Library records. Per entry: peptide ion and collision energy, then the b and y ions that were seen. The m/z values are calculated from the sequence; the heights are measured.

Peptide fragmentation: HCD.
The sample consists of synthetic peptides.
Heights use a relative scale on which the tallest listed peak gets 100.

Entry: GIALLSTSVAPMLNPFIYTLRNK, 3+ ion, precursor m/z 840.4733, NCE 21
147.113 (1) y1,
171.113 (5) b2,
242.150 (32) b3,
355.234 (44) b4,
468.318 (37) b5,
555.350 (15) b6,
576.332 (2) y9^2+,
631.389 (1) y5,
633.354 (2) y10^2+,
656.398 (6) b7,
743.430 (9) b8,
755.416 (1) y12^2+,
794.452 (2) y6,
803.942 (75) y13^2+,
839.461 (88) y14^2+,
842.498 (6) b9,
888.995 (48) y15^2+,
913.535 (7) b10,
932.511 (48) y16^2+,
983.035 (43) y17^2+,
1026.551 (100) y18^2+,
1083.093 (39) y19^2+,
1139.635 (5) y20^2+,
1151.657 (3) y9,
1175.154 (4) y21^2+,
1265.700 (1) y10,
1606.877 (2) y13

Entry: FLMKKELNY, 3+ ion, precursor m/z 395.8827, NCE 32
182.081 (100) y1,
261.160 (41) b2,
296.124 (8) y2,
389.220 (5) b6^2+,
392.200 (2) b3,
397.724 (3) y6^2+,
409.208 (3) y3,
445.762 (5) b7^2+,
463.244 (6) y7^2+,
502.784 (3) b8^2+,
519.786 (5) y8^2+,
520.295 (6) b4,
648.390 (2) b5,
666.346 (10) y5,
777.433 (19) b6,
794.441 (13) y6,
890.517 (7) b7,
925.481 (4) y7

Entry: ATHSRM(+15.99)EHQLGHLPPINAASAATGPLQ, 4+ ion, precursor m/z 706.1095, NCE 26
147.076 (99) y1,
173.092 (6) b2,
260.160 (6) y2,
357.213 (34) y3,
414.235 (22) y4,
515.282 (23) y5,
537.932 (7) b14^3+,
586.320 (5) y6,
604.285 (6) b10^2+,
607.977 (11) b16^3+,
645.992 (34) b17^3+,
669.671 (100) b18^3+,
693.350 (65) b19^3+,
701.326 (27) b12^2+,
722.360 (45) b20^3+,
746.039 (15) b21^3+,
757.868 (58) b13^2+,
769.719 (27) b22^3+,
803.401 (15) b23^3+,
806.394 (8) b14^2+,
822.408 (21) b24^3+,
854.759 (9) b25^3+,
892.454 (12) b26^3+,
911.462 (24) b16^2+,
968.484 (18) b17^2+,
1004.003 (18) b18^2+,
1039.521 (28) b19^2+,
1083.037 (7) b20^2+,
1118.556 (11) b21^2+,
1154.074 (13) b22^2+,
1233.109 (19) b24^2+

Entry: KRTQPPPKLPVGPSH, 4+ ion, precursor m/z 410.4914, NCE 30
156.077 (39) y1,
170.584 (4) y3^2+,
193.629 (2) b3^2+,
199.095 (4) y4^2+,
243.109 (9) y2,
248.629 (1) y5^2+,
257.658 (3) b4^2+,
285.203 (1) b2,
297.156 (83) y6^2+,
306.185 (28) b5^2+,
311.859 (2) b8^3+,
340.162 (18) y3,
349.554 (13) b9^3+,
353.698 (7) y7^2+,
354.711 (33) b6^2+,
375.885 (8) y11^3+,
381.905 (27) b10^3+,
397.183 (100) y4,
403.238 (15) b7^2+,
414.928 (4) b11^3+,
417.745 (1) y8^2+,
433.935 (1) b12^3+,
466.272 (12) y9^2+,
467.285 (48) b8^2+,
495.296 (1) b14^3+,
496.251 (28) y5,
504.288 (2) y14^3+,
514.310 (20) b4,
514.798 (34) y10^2+,
523.827 (37) b9^2+,
563.324 (10) y11^2+,
572.353 (2) b10^2+,
593.304 (53) y6,
611.362 (10) b5,
621.888 (1) b11^2+,
650.398 (4) b12^2+,
706.388 (4) y7,
708.415 (4) b6,
805.468 (2) b7,
834.483 (1) y8,
931.536 (2) y9,
933.563 (1) b8

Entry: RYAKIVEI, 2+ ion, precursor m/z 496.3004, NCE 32
132.102 (25) y1,
260.156 (3) b4^2+,
261.145 (18) y2,
316.698 (25) b5^2+,
320.172 (5) b2,
360.213 (7) y3,
366.232 (43) b6^2+,
391.209 (30) b3,
430.753 (36) b7^2+,
473.297 (17) y4,
519.304 (96) b4,
632.388 (100) b5,
731.456 (92) b6,
860.499 (33) b7

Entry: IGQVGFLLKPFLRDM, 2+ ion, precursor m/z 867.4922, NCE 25
171.113 (1) b2,
299.171 (36) b3,
398.240 (9) b4,
421.186 (6) y3,
455.261 (4) b5,
534.270 (3) y4,
566.831 (2) y9^2+,
602.330 (12) b6,
640.365 (4) y10^2+,
668.876 (13) y11^2+,
681.339 (2) y5,
715.414 (19) b7,
718.410 (16) y12^2+,
735.453 (7) b13^2+,
778.392 (100) y6,
782.439 (10) y13^2+,
792.967 (15) b14^2+,
810.950 (19) y14^2+,
828.498 (17) b8,
906.487 (40) y7,
956.593 (9) b9,
1019.571 (34) y8,
1132.655 (19) y9,
1279.723 (9) y10,
1336.745 (34) y11,
1435.813 (8) y12

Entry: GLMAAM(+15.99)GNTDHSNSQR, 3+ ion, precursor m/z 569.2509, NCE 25
171.113 (11) b2,
175.119 (1) y1,
302.153 (16) b3,
364.675 (1) y6^2+,
373.190 (7) b4,
390.210 (1) y3,
422.189 (2) y7^2+,
444.228 (3) b5,
472.713 (1) y8^2+,
529.734 (2) y9^2+,
558.234 (17) b11^2+,
558.245 (17) y10^2+,
591.284 (3) y5,
631.763 (29) y11^2+,
658.772 (2) b13^2+,
667.281 (70) y12^2+,
702.800 (100) y13^2+,
728.343 (2) y6,
768.320 (68) y14^2+